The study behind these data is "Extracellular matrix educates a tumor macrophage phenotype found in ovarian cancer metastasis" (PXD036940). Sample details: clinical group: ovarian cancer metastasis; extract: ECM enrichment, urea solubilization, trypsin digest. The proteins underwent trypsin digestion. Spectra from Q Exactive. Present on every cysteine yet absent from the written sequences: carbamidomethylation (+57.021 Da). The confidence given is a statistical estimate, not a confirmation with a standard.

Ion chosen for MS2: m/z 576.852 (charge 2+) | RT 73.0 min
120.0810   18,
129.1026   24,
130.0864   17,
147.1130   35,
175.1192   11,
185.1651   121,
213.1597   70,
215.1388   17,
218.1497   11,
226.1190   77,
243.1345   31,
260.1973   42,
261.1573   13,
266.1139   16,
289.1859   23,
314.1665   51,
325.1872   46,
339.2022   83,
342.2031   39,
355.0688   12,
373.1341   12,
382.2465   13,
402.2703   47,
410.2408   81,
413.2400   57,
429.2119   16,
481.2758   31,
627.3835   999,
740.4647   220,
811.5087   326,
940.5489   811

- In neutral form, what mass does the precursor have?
  Evaluating 2 × (m/z − 1.00728) gives 1151.689 Da.

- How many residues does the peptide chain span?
  11 amino acid residues.

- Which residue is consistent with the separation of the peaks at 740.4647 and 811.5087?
  Gap of 71.0440 observed, consistent with residue mass 71.0371 for alanine (A).

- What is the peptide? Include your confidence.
  VLEALPQIAAK
Confidence: 99%

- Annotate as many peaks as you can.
  - y1, 147.11
- y2, 218.15
- y3, 289.19
- y4, 402.27
- y6, 627.38
- y7, 740.46
- y8, 811.51
- y9, 940.55
- b2, 213.16
- b3, 342.20
- b4, 413.24
- y1-H2O, 129.10
- y1-NH3, 130.09
- a2, 185.17
- int(LE-CO), 215.14
- int(PQ), 226.12
- int(LE), 243.13
- int(LPQ), 339.20
- int(ALPQ), 410.24
- int(PQIAA), 481.28